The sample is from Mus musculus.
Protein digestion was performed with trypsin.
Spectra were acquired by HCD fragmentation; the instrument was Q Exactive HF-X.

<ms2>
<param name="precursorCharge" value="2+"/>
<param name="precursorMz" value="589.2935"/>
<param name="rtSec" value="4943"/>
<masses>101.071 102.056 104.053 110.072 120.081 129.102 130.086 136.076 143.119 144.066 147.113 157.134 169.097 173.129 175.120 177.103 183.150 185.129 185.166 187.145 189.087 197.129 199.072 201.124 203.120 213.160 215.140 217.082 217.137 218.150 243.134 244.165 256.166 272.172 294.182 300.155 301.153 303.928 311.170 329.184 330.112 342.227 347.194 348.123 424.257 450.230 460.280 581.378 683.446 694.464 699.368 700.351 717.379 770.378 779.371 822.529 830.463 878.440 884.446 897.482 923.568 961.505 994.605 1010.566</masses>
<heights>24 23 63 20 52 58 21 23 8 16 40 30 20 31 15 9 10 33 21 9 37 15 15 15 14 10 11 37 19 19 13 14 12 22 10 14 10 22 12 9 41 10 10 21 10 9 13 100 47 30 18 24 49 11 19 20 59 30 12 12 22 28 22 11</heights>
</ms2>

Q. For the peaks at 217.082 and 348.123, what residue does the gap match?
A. The residue matching the gap of 131.041 is methionine (M), residue mass 131.040.

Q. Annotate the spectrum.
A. imm(Q) 101.071, imm(E) 102.056, imm(M) 104.053, y1-H2O 129.102, y1-NH3 130.086, y1 147.113, a2 189.087, b2-H2O 199.072, y2-NH3 201.124, b2 217.082, y2 218.150, y3-H2O 329.184, b3-H2O 330.112, y3 347.194, b3 348.123, y4 460.280, y6-H2O 699.368, y6-NH3 700.351, y6 717.379, y7 830.463, y8 961.505

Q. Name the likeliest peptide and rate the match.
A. DTMLQELEAK
ID confidence: confident, 99%
Likely co-fragmented peptide: ALATQLPVIPR, 2+, precursor 589.87. Ions: y1 175.120, b2 185.129, b3 256.166, y2 272.172, y5 581.378, y6 694.464, y8 923.568, y9 994.605